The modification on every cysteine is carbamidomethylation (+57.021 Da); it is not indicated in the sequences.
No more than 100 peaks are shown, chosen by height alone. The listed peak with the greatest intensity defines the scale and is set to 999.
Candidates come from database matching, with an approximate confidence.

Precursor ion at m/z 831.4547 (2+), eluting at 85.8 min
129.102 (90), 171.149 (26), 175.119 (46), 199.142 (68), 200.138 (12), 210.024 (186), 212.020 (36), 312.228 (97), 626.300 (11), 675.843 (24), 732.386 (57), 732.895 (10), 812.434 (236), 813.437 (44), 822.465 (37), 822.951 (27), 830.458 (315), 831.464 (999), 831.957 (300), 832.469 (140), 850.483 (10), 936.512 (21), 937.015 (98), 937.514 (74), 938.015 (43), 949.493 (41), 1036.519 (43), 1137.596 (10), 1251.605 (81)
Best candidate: VVLVNTSHPGNIGGAAR [almost certain, 99%]
Molecular formula: C71H120N24O22
Calculated monoisotopic mass: 1660.9009 Da
Explained intensity: 27%
Cleavages seen: 8 of 16
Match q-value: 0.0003
Organism: Pseudomonas putida
Measured neutral mass: 1660.895 Da
Order not shown by the fragments: P9-A16
Identified fragments: a2 (171.15); y1 (175.12); b2 (199.14); b3 (312.23); y13++ (626.30); y14++ (675.84); y15++ (732.39); y9 (812.43); y9 iso1 (813.44); precursor-H2O++ (822.47); precursor-NH3++ (822.95); b8 (850.48); y10 (949.49); y11 (1036.52); y12 (1137.60); y13 (1251.61)

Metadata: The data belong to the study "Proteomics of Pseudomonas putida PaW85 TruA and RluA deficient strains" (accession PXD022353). The sample analysed here came from Pseudomonas putida KT2440. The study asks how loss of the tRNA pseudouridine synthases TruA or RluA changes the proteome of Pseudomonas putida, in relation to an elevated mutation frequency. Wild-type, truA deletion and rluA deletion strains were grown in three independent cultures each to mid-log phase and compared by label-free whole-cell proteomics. The sample: strain: PaW85 (KT2440 isogenic); material: whole cells; genotype: truA deletion; medium: M9 glucose + casamino acids; time: mid-log phase. Peptides were generated by digestion with trypsin. Measurements were performed with LTQ Orbitrap XL as the instrument.